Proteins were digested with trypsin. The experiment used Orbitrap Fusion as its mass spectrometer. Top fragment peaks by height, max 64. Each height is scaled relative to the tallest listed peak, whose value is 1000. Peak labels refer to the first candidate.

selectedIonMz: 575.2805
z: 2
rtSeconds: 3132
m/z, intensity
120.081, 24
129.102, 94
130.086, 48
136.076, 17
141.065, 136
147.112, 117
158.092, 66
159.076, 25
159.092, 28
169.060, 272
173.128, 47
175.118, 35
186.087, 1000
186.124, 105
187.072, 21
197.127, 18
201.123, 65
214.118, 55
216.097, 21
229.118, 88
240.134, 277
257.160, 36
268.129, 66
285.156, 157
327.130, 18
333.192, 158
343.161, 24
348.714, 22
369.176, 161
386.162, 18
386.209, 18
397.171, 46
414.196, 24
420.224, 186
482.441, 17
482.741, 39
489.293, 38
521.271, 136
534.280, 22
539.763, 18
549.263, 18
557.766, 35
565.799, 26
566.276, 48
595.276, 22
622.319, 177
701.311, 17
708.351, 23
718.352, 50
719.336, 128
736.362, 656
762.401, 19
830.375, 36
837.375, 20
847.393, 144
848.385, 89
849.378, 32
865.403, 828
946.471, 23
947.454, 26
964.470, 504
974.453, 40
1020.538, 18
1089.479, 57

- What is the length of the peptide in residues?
  Peptide length = 10 residues.

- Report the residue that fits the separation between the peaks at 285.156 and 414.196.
  It works out to 129.040, which fits glutamate (E) (residue mass 129.043).

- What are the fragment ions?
  m/z 147.11: y1 +K
m/z 333.19: y2 +W
m/z 420.22: y3 +S
m/z 521.27: y4 +T
m/z 622.32: y5 +T
m/z 736.36: y6 +N
m/z 865.40: y7 +E
m/z 964.47: y8 +V
m/z 482.74: y8^2+
m/z 539.76: y9^2+ +N
m/z 186.09: b2 +AN
m/z 285.16: b3 +V
m/z 414.20: b4 +E
m/z 129.10: y1-18
m/z 130.09: y1-17
m/z 718.35: y6-18
m/z 719.34: y6-17
m/z 847.39: y7-18
m/z 848.39: y7-17
m/z 946.47: y8-18
m/z 947.45: y8-17
m/z 169.06: b2-17
m/z 268.13: b3-17
m/z 397.17: b4-17
m/z 158.09: a2
m/z 257.16: a3
m/z 566.28: precursor-18^2+
m/z 186.12: int(NV-28)
m/z 201.12: int(VE-28)
m/z 214.12: int(NV)
m/z 216.10: int(NT)
m/z 229.12: int(VE)
m/z 343.16: int(NVE)
m/z 159.09: W immonium

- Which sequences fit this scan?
  ANVENTTSWK, probability 0.99

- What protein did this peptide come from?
  DUF4145 domain-containing protein (CLOSTASPAR_06662, C0DBK7, [Clostridium] asparagiforme), residues 2 to 11.

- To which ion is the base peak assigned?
  That peak, m/z 186.087, is b2: the first 2 residues (AN), charge 1+.

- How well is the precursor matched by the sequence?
  m/z (calc) = 575.2804; error = +0.2 ppm.